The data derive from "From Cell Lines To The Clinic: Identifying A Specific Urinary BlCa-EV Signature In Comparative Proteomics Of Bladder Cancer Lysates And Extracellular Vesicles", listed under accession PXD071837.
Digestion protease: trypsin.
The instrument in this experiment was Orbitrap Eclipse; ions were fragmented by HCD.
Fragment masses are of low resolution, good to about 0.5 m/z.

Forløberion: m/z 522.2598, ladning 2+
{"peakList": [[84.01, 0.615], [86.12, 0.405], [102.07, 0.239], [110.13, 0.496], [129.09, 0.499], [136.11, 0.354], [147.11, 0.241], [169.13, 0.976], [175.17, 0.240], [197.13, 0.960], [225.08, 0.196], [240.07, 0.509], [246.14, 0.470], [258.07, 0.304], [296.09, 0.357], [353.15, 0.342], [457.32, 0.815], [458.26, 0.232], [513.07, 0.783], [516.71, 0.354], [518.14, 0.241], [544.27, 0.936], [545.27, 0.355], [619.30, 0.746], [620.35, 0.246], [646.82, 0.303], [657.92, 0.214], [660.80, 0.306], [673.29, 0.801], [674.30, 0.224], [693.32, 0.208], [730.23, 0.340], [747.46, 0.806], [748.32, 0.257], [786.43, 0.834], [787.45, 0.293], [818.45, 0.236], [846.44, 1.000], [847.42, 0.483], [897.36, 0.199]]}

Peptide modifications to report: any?
No, none.

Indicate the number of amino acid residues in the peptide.
9 amino acid residues.

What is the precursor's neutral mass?
Neutral mass: 1042.505 Da; formula: (m/z − 1.00728) × 2.

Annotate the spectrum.
- y5+, 544.27
- y7+, 786.43
- y4+, 457.32
- y6+, 673.29
- parent-H2O++, 513.07
- b2-H2O+, 240.07
- immonium L/I, 86.12
- y5+ iso1, 545.27
- b3-H2O+, 353.15
- b2+, 258.07
- y7+ iso1, 787.45
- y1+, 175.17
- a1+, 102.07
- y4+ iso1, 458.26
- y6+ iso1, 674.30
- y8-NH3+, 897.36

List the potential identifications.
EQLESPQGR (99%)

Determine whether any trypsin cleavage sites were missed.
None were missed.

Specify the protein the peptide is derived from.
tRNA-dihydrouridine(20) synthase [NAD(P)+]-like (DUS2, Q9NX74), residues 291 to 299.

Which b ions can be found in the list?
b2.